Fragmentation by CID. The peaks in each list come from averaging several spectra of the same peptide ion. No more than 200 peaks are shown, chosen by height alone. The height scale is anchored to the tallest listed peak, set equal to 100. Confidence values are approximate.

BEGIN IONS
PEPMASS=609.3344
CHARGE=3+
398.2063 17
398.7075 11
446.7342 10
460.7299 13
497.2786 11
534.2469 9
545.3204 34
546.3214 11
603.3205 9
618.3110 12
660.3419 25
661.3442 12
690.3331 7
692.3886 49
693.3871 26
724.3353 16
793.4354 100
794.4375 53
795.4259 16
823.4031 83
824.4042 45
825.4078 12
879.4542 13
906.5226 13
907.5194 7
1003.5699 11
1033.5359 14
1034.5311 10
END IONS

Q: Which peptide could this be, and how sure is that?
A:
  VFIHYYPITFGEVIK (0.99)

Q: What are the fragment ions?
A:
| m/z | ion |
|---|---|
| 545.32 | y5 |
| 692.39 | y6 |
| 793.44 | y7 |
| 906.52 | y8 |
| 1003.57 | y9 |
| 497.28 | b4 |
| 660.34 | b5 |
| 823.40 | b6 |
| 460.73 | b7^2 |
| 1033.54 | b8 |
| 603.32 | prec-18^3 |
| 546.32 | y5 M+1 |
| 661.34 | b5 M+1 |
| 693.39 | y6 M+1 |
| 794.44 | y7 M+1 |
| 824.40 | b6 M+1 |
| 825.41 | b6 M+2 |
| 907.52 | y8 M+1 |
| 1034.53 | b8 M+1 |

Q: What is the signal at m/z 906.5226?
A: What appears at m/z 906.5226 is y8, namely the last 8 residues (ITFGEVIK), charge 1+.

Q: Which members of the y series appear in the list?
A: y5, y6, y7, y8 and y9.

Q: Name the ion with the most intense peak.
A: The peak at m/z 793.4354 is assigned to y7, which represents the last 7 residues (TFGEVIK), charge 1+.